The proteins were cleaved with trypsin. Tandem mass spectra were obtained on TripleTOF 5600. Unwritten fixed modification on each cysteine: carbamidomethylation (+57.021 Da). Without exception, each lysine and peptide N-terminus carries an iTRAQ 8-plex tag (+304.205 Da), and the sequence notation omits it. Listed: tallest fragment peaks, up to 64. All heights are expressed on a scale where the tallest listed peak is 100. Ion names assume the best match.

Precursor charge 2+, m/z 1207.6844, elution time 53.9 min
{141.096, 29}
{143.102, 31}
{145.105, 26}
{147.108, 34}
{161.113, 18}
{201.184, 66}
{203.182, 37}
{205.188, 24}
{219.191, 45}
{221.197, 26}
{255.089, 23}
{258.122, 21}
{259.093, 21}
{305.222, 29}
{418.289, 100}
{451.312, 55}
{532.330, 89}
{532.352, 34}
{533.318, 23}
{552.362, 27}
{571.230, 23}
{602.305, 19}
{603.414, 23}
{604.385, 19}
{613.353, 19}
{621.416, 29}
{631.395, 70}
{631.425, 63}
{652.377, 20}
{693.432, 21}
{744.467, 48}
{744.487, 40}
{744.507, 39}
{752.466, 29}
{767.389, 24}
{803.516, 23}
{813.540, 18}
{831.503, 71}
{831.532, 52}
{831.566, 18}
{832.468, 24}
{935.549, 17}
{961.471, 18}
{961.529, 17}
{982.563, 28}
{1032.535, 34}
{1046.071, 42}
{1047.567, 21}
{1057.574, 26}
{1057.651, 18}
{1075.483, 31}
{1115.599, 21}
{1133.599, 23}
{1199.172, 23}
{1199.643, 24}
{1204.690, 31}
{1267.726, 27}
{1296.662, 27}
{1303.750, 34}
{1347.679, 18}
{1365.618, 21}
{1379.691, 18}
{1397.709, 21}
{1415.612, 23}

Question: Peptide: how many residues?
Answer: Number of residues: 16.

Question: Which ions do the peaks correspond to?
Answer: 451.312 is y1 +K, 621.416 is y3 +GL, 752.466 is y4 +M, 982.563 is y6 +TE, 418.289 is b1 +I, 532.330 is b2 +N, 631.395 is b3 +V, 744.487 is b4 +L, 831.532 is b5 +S, 1204.690 is b8 +PEF, 1303.750 is b9 +V, 604.385 is y3-17, 603.414 is a3, 1199.172 is precursor-17^2

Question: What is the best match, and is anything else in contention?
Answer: INVLSPEFVETEMGLK [very strong, 99%]